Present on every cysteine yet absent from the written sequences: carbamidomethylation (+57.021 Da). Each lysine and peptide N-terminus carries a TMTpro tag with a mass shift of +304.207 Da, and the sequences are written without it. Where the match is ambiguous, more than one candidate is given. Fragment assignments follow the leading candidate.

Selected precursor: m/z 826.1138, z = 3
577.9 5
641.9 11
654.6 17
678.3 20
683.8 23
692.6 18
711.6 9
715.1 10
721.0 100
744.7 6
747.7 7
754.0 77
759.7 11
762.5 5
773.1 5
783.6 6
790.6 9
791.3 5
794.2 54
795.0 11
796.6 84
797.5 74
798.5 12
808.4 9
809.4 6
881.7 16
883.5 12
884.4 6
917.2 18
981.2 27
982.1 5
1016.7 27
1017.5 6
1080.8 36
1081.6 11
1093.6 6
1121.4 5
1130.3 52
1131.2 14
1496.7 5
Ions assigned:
* 883.5 = y9+
* 1093.6 = y11+ +PL
* 577.9 = b8++
* 641.9 = b9++ +Q
* 692.6 = b10++ +T
* 881.7 = b14++
* 917.2 = b15++ +A
* 981.2 = b16++ +Q
* 654.6 = b16+++
* 1016.7 = b17++ +A
* 678.3 = b17+++
* 1080.8 = b18++ +Q
* 721.0 = b18+++
* 1130.3 = b19++ +V
* 754.0 = b19+++
* 796.6 = b20+++ +Q
* 683.8 = b10-H2O++ or b10-NH3++
* 884.4 = y9+ 13C
Possible identities:
1) RAEGLGHEQTPLPAAQAQVQA (confidence 0.99)
Formula: C100[13C]7H175N31[15N]2O34
Monoisotopic mass: 2475.3155 Da
Mass error: +1.7 ppm
Matched intensity: 66%
Cleavages seen: 11 of 20
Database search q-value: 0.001
Taxon: Homo sapiens
Measured neutral mass: 2475.320 Da
Specificity: one end was not made by the enzyme
Order not fixed by the main ion series: R1-E8, P11-L12, P13-A14

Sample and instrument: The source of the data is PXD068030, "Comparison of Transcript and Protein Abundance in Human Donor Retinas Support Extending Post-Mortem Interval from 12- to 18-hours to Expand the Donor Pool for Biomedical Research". Material from Homo sapiens was analysed. Sample conditions: material: retina (macular punch inferior to fovea); mixed in multiplex: post-mortem interval 12 h and 18 h, 7 donors; fraction: high pH fraction 20% acetonitrile. The protease here was trypsin. The measurements used Orbitrap Eclipse as the mass spectrometer and CID for fragmentation. Fragment masses are of low resolution, good to about 0.5 m/z.